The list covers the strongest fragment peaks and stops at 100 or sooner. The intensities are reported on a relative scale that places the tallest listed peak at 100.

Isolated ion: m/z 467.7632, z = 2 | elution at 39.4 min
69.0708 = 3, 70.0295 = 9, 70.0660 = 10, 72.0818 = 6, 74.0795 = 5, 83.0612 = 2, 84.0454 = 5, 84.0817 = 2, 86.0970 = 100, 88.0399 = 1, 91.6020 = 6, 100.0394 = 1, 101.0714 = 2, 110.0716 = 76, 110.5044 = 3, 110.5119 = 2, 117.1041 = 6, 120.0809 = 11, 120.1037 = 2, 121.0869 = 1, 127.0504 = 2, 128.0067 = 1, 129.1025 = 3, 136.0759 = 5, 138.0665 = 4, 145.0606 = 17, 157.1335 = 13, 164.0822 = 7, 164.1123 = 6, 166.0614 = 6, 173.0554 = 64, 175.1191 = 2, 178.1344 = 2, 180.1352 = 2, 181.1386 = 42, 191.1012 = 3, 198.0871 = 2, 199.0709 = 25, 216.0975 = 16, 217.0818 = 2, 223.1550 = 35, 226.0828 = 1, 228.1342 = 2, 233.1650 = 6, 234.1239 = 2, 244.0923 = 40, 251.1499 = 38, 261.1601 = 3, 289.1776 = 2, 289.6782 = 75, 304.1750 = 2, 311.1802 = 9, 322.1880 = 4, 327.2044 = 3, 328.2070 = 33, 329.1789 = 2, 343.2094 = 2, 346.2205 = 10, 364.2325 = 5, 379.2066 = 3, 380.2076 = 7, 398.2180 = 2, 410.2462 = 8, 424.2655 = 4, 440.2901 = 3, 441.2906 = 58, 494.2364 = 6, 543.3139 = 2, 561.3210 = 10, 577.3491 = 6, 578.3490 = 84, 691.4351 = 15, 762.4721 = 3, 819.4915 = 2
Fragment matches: 175.1191: y_1, 578.3490: y_4, 289.6782: y_4 2+, 691.4351: y_5, 346.2205: y_5 2+, 819.4915: y_6, 410.2462: y_6 2+, 244.0923: b_2, 561.3210: y_4-NH3, 226.0828: b_2-H2O, 88.0399: a_1, 216.0975: a_2, 329.1789: a_3, 84.0454: imm Q-NH3, 84.0817: imm K-NH3, 86.0970: imm L/I, 101.0714: imm Q
Interpretation: DQIKKM(+15.99)R
Match probability: 60%
Measured neutral mass: 933.512 Da

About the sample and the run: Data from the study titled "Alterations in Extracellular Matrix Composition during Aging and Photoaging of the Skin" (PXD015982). Species sampled: Homo sapiens. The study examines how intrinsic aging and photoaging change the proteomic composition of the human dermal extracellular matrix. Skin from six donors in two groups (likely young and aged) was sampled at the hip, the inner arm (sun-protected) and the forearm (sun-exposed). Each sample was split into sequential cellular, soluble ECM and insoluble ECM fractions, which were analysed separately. Sample details: material: skin, forearm (sun-exposed). Digested with trypsin. Instrument = LTQ Orbitrap Velos.